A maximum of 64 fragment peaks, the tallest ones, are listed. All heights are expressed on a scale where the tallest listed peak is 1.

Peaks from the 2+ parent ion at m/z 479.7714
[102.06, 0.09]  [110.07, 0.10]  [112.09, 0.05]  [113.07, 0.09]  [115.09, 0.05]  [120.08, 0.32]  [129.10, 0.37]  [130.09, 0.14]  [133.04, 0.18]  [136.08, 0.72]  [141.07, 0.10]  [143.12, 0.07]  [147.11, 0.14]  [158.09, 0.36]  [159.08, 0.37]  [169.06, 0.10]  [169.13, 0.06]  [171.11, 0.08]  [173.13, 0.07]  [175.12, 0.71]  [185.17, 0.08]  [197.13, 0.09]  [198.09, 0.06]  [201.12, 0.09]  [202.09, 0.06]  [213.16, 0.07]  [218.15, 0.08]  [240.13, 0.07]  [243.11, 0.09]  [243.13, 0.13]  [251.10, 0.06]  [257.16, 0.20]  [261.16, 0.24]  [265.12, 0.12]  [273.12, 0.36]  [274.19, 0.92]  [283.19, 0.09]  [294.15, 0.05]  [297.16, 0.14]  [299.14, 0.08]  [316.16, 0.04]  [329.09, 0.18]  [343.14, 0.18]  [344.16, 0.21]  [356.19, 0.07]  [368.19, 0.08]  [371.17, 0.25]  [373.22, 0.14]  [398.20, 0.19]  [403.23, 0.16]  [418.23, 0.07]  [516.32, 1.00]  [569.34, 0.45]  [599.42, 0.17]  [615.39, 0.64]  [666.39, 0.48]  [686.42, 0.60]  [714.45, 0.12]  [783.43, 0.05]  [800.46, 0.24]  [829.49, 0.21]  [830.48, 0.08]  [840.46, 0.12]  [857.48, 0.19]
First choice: TGNAVLEVR (prob. 0.99)
Elemental formula: C40H71N13O14; Monoisotopic mass: 957.5243 Da; Precursor mass error: +4.1 ppm; Backbone bonds with an ion: 8 of 8
Fragment annotation: [(516.32, "y4"), (274.19, "y2"), (175.12, "y1"), (615.39, "y5"), (686.42, "y6"), (159.08, "b2"), (158.09, "y1-NH3"), (273.12, "b3"), (800.46, "y7"), (344.16, "b4"), (257.16, "y2-NH3"), (857.48, "y8"), (403.23, "y3"), (243.13, "int. LE"), (840.46, "y8-NH3"), (141.07, "b2-H2O"), (243.11, "int. GNA"), (102.06, "imm(E)"), (171.11, "int. AV"), (185.17, "int. VL-CO"), (213.16, "int. VL"), (143.12, "int. AV-CO"), (112.09, "imm(R-NH3)"), (783.43, "y7-NH3"), (316.16, "a4")]

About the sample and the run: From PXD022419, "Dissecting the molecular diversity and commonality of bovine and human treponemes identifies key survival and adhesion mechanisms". Recorded for this sample: organism: Treponema sp. T19; material: cell pellet. Digestion was done with trypsin. Data were collected on Q Exactive.